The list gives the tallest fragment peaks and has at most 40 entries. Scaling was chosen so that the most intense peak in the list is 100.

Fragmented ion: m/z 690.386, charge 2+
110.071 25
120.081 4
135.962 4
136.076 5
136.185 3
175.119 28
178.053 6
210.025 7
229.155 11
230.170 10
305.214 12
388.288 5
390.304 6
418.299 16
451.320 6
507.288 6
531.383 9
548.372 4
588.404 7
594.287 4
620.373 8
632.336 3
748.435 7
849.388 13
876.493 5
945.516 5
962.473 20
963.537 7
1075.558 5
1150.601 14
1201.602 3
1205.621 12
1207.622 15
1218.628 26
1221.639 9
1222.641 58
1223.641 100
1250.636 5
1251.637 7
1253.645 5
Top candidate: (+304.21)-LLGC(+57.02)QSIER
Estimated confidence: very strong
Modifications: a TMTpro tag on the N-terminus and carbamidomethylation on C4
Monoisotopic mass: 1378.7563 Da
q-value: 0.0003
Organism: Mus musculus
Measured neutral mass: 1378.757 Da
Order taken from the database: S6-E8
Peaks accounted for: 175.119 [y(1)], 305.214 [tag ion], 390.304 [a(1)], 418.299 [b(1)], 531.383 [b(2)], 588.404 [b(3)], 632.336 [y(5)], 748.435 [b(4)], 849.388 [y(7)], 876.493 [b(5)], 945.516 [b(6)-H2O], 962.473 [y(8)]

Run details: The study's record names Acyrthosiphon pisum and Mus musculus. The study introduces SDC-ACE, an enrichment method for S-palmitoylated peptides based on their co-precipitation with sodium deoxycholate under acidic conditions. It is applied to mouse brain, to six mouse tissues compared by TMTpro labelling, and to brains of diabetic db/db mice versus wild type. Recorded for this sample: material: tissue membrane protein fraction (pooled TMT mix of six tissues); tmt channels: kidney, heart, brain, liver, brown adipose tissue, white adipose tissue (2 replicates each), tissue mixture; extract: SDC-ACE enriched de-palmitoylated peptides; method: TMTpro labelling, high pH RP fractionation, Orbitrap Exploris 480, HCD; fraction: high pH fraction 05. Proteins were proteolysed with trypsin. Fragmentation = HCD.